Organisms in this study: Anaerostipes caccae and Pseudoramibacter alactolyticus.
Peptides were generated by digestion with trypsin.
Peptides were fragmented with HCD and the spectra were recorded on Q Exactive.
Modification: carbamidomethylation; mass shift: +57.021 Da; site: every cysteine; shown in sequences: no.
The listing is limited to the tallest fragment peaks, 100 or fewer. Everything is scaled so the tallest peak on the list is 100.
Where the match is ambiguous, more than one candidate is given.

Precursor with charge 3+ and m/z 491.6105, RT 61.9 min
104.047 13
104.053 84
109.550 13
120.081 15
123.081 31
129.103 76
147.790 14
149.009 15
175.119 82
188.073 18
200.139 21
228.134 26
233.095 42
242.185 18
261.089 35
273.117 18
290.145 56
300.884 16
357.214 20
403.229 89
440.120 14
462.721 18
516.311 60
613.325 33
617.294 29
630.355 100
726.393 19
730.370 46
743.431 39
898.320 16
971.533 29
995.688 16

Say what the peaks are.
175.119: y1 +R; 290.145: y2 +D; 403.229: y3 +I; 516.311: y4 +L; 630.355: y5 +N; 743.431: y6 +L; 261.089: b2 +ME; 617.294: b5 +LKD; 730.370: b6 +I; 273.117: y2-NH3; 613.325: y5-NH3; 233.095: a2; 200.139: internal LN-CO; 228.134: internal LN; 242.185: internal LK; 357.214: internal LKD; 104.053: imm M

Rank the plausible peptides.
MELKDILNLIDR
Certainty: 0.99
Also possible: -